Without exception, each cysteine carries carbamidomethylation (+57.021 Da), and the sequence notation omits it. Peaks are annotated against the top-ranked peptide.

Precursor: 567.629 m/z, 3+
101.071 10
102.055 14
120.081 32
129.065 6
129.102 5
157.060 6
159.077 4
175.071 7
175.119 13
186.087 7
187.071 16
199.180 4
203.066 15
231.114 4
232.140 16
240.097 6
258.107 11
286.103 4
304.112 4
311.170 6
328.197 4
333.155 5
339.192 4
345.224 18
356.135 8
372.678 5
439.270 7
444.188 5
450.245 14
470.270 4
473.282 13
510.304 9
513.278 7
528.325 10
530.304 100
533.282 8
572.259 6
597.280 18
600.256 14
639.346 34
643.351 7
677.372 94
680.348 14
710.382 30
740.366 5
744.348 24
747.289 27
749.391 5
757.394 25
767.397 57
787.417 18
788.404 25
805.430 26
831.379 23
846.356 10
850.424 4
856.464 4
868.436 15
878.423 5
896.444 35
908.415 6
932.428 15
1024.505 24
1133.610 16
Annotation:
- 175.119: y1 +R
- 232.140: y2 +G
- 345.224: y3 +L
- 473.282: y4 +Q
- 530.304: y5 +G
- 677.372: y6 +F
- 339.192: y6++
- 805.430: y7 +Q
- 439.270: b4
- 510.304: b5 +A
- 639.346: b6 +E
- 710.382: b7 +A
- 767.397: b8 +G
- 896.444: b9 +E
- 1024.505: b10 +Q
- 328.197: y3-NH3
- 513.278: y5-NH3
- 788.404: y7-NH3
- 311.170: b6-H2O++
- 749.391: b8-H2O
- 129.065: internal AG
- 159.077: internal GE-CO
- 186.087: internal GQ
- 187.071: internal GE
- 240.097: internal EQ-H2O
- 258.107: internal EQ
- 333.155: internal QFG
- 101.071: immonium Q
- 102.055: immonium E
- 120.081: immonium F
Candidates:
1. KPNVAEAGEQFGQLGR - 99%
Explained intensity: 64% | Cleavages seen: 12 of 15 | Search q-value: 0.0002 | Stretches of unproven order: K1-V4

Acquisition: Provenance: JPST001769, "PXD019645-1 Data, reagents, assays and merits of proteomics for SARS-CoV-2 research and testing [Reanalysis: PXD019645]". Enzyme: trypsin. Mass spectrometer used: Orbitrap Fusion Lumos.